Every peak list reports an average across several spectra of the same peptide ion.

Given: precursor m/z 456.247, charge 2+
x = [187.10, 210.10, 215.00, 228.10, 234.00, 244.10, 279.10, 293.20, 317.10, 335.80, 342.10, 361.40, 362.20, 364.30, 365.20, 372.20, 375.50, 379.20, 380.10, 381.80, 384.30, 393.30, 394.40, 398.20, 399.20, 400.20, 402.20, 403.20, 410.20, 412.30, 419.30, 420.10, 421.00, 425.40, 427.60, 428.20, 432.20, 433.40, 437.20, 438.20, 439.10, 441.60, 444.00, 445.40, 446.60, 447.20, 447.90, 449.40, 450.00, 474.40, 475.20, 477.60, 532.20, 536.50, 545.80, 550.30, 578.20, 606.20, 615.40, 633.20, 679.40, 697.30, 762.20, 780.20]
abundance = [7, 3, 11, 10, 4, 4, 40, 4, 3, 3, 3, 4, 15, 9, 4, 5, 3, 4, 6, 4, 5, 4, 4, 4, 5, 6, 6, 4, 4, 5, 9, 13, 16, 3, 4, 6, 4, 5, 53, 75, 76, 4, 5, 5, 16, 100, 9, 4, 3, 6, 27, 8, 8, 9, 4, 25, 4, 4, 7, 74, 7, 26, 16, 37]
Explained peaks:
y2: 279.10
y3: 380.10
y4: 437.20
y5: 550.30
y6: 697.30
b2: 215.00
b3: 362.20
b4: 475.20
b6: 633.20
b7: 780.20
y6-H2O: 679.40
a2: 187.10
precursor-H2O²⁺: 447.20
Proposed sequence: DVFLGTFL, 0.99
Molecular formula: C45H66N8O12
Protein match: Albumin (Alb, P02770)
Taxon: Rattus norvegicus
Order not fixed by the main ion series: D1-V2

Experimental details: The origin of the sample is Rattus norvegicus. Fragmentation by CID. Fragment masses are of low resolution, good to about 0.5 m/z.